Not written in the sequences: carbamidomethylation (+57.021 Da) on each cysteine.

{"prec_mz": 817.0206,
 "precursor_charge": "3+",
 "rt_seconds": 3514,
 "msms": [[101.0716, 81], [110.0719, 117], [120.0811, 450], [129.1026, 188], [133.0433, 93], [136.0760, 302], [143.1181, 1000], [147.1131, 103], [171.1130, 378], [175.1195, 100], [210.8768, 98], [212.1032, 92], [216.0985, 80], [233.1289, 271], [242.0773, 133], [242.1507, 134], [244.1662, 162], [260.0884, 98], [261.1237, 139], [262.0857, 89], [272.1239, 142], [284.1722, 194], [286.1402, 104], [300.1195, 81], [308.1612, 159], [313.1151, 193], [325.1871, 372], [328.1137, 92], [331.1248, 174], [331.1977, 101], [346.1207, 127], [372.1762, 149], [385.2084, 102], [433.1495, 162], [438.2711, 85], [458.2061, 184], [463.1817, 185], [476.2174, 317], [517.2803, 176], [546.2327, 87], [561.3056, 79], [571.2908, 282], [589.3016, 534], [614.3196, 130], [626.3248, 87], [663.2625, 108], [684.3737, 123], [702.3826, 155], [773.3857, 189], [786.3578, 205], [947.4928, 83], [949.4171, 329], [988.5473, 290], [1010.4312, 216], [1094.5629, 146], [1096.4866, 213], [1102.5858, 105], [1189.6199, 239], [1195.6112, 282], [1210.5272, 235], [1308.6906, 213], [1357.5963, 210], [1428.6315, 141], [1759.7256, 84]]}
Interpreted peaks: 147.1131 y1; 284.1722 y2; 626.3248 y5; 786.3578 y6; 949.4171 y7; 1096.4866 y8; 1210.5272 y9; 1357.5963 y10; 1428.6315 y11; 1759.7256 y14; 1010.4312 y16^2+; 171.1130 b2; 286.1402 b3; 129.1026 y1-H2O; 143.1181 a2; 242.0773 int. DGS-H2O; 260.0884 int. DGS; 272.1239 int. VDG; 463.1817 int. PYSD; 663.2625 int. PYSDEA; 110.0719 Imm-H; 120.0811 Imm-F; 133.0433 Imm-C(cam); 136.0760 Imm-Y
Matches: {"AVDGSPYSDEAFNFYCDNLHK": 0.99}
PTMs: only the fixed ones
Chemical formula: C108H149N27O37S
Theoretical neutral mass: 2448.0328 Da
Matched intensity: 44%

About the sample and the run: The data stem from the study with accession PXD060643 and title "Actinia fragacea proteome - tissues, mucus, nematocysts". The sample is from Actinia fragacea. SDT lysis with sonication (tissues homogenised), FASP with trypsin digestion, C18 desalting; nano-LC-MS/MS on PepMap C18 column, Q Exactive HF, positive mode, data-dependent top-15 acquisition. Sample conditions: extract: SDT buffer protein extract, trypsin digest. Cleavage enzyme: trypsin. MS instrument: Q Exactive HF | fragmentation: HCD.